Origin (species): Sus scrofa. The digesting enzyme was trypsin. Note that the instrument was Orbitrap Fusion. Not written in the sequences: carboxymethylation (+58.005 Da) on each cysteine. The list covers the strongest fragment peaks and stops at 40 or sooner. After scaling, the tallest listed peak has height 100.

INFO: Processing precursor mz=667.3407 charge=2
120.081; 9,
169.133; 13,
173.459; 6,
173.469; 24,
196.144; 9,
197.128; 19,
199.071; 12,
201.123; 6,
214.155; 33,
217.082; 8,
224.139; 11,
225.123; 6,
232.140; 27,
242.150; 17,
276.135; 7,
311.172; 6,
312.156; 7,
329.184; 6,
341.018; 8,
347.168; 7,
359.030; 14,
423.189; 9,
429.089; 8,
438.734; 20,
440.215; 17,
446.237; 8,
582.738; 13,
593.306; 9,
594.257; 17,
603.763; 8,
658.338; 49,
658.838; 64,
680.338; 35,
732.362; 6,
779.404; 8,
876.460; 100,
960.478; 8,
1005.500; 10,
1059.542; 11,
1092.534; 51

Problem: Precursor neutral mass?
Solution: Taking the proton mass 1.00728 off the m/z and then multiplying by 2 gives 1332.667 Da.

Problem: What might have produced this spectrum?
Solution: QLSEPVSFVDGR (0.99)

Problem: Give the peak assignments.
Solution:
y2: 232.14
y3: 347.17
y4: 446.24
y5: 593.31
y6: 680.34
y7: 779.40
y8: 876.46
y8^2: 438.73
y9: 1005.50
y10: 1092.53
b2: 242.15
b3: 329.18
b2-H2O: 224.14
b2-NH3: 225.12
b3-H2O: 311.17
b3-NH3: 312.16
b4-H2O: 440.22
a2: 214.16
precursor-H2O^2: 658.34
internal PV-CO: 169.13
internal PV: 197.13
internal SE-H2O: 199.07
internal LS: 201.12
internal SE: 217.08
immonium F: 120.08
precursor-H2O^2 isotope: 658.84

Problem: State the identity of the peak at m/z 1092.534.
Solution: The annotation at m/z 1092.534 is y10, which stands for the last 10 residues (SEPVSFVDGR), charge 1+.